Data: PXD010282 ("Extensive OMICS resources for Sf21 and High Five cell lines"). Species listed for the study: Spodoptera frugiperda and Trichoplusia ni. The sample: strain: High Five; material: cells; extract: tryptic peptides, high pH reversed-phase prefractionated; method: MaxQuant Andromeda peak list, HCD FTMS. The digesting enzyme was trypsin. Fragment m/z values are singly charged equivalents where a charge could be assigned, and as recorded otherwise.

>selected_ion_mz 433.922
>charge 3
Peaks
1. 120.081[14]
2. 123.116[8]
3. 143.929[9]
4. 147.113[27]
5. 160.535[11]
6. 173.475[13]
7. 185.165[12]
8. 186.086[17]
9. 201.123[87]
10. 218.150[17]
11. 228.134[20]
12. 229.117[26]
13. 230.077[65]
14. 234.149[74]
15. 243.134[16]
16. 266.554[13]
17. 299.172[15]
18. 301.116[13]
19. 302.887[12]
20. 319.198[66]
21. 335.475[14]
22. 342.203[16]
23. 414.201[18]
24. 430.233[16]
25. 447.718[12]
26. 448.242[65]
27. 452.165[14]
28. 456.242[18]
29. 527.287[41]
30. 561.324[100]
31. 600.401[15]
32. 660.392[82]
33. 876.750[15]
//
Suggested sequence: DLINALVLETAK
Estimated confidence: 99%
Other contenders: n/a
Mods: none; Elemental formula: C58H102N14O19; Organism: Trichoplusia ni; Measured neutral mass: 1298.744 Da; Order taken from the database: D1-L2
Marked peaks: 561.324: y(5), 201.123: a(2), 660.392: y(6), 319.198: y(3), 448.242: y(4), 527.287: b(5), 147.113: y(1), 229.117: b(2), 228.134: int. IN, 456.242: b(4), 186.086: int. NA, 218.150: y(2), 243.134: int. LE, 342.203: b(3), 430.233: y(4)-H2O, 299.172: int. INA